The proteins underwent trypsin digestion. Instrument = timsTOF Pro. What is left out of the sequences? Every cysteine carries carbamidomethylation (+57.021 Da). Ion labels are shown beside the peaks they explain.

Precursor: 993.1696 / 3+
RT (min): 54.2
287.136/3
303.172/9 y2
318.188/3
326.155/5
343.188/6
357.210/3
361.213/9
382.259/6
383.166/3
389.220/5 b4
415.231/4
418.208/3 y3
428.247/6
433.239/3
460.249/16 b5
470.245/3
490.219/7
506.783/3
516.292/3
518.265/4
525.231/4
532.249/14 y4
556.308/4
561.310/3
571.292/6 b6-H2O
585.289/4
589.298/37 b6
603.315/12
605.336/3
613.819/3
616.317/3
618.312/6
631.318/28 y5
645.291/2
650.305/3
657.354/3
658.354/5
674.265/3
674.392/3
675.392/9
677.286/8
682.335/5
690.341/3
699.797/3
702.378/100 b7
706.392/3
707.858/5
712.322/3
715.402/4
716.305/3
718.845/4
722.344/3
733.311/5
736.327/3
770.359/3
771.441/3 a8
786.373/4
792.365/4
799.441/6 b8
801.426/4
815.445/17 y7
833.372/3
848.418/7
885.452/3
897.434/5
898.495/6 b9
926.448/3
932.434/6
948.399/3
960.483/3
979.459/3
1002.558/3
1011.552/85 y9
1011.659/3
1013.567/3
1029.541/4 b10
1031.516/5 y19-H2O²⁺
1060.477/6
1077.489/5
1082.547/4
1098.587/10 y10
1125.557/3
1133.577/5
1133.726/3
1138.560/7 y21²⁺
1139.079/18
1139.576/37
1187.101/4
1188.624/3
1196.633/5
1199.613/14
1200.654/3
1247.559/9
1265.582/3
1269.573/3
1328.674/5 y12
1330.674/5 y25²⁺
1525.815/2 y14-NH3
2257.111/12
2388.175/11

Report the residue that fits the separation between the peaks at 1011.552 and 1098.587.
The residue matching the gap of 87.035 is serine (S), residue mass 87.032.

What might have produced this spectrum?
VFAAAEIPVMEGYGLTETSPVIAVNDQR [99%]

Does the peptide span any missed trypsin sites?
Count: 0.